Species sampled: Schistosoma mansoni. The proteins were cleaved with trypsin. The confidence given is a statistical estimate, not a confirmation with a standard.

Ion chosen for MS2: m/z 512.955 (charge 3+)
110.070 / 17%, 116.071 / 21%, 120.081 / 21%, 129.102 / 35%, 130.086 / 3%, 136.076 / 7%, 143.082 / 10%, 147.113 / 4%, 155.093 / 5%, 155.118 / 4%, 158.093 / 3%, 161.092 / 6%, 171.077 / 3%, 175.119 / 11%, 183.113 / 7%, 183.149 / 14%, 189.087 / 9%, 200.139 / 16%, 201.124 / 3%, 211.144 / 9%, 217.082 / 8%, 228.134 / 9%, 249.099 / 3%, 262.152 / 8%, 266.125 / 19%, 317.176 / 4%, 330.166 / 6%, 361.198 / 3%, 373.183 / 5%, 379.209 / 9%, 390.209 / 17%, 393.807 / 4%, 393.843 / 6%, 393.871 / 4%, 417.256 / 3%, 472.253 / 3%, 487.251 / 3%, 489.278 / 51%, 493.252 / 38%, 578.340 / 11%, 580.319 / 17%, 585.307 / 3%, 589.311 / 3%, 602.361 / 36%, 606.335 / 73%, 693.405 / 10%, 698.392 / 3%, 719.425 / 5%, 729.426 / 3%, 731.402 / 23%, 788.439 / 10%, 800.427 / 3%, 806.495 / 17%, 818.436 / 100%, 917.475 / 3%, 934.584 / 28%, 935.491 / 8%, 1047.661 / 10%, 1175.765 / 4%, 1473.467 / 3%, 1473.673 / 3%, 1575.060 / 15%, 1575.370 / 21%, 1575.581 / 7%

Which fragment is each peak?
175.119,y1
262.152,y2
390.209,y3
489.278,y4
602.361,y5
731.402,y6
818.436,y7
266.125,b2
379.209,b3
493.252,b4
606.335,b5
719.425,b6
935.491,b8
158.093,y1-NH3
373.183,y3-NH3
472.253,y4-NH3
800.427,y7-H2O
249.099,b2-NH3
361.198,b3-H2O
589.311,b5-NH3
788.439,b7-H2O
917.475,b8-H2O
578.340,a5
183.113,LS-H2O internal
189.087,SE-CO internal
200.139,IN-CO internal
201.124,LS internal
217.082,SE internal
228.134,IN internal
330.166,LSE internal
110.070,imm H

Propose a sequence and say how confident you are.
HQINLLSEIVQSR 0.99

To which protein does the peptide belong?
SARC (Q32TF5), residues 21 to 33; the same sequence is also encoded elsewhere (other genes: 1).

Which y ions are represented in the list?
y1, y2, y3, y4, y5, y6 and y7.

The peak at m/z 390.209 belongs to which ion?
The signal at m/z 390.209 corresponds to y3, namely the last 3 residues (QSR), charge 1+.